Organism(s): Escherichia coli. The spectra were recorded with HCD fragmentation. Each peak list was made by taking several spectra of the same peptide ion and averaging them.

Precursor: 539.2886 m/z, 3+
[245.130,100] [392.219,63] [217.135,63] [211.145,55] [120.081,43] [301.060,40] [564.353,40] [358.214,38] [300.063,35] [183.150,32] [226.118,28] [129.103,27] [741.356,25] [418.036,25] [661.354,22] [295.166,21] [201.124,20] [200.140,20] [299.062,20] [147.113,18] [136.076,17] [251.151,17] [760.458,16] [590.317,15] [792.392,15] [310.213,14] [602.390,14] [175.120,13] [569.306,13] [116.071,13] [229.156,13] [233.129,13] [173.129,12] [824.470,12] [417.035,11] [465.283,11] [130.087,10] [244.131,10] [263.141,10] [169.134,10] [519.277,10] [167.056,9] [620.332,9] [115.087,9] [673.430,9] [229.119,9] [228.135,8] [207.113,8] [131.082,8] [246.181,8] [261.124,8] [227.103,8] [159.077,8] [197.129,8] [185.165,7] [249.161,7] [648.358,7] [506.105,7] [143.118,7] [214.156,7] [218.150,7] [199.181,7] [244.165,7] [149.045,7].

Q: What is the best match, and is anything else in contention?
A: HLTLVPYMAASGEVK, 0.99

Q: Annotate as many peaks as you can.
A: y1 at 147.11, y2 at 246.18, y5 at 519.28, y6 at 590.32, y7 at 661.35, y8 at 792.39, b2 at 251.15, b4 at 465.28, b5 at 564.35, b7 at 824.47, y1-H2O at 129.10, y1-NH3 at 130.09, y2-NH3 at 229.16, Imm-Y at 136.08

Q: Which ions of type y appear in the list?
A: y1, y2, y5, y6, y7 and y8.

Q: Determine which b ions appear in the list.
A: b2, b4, b5 and b7.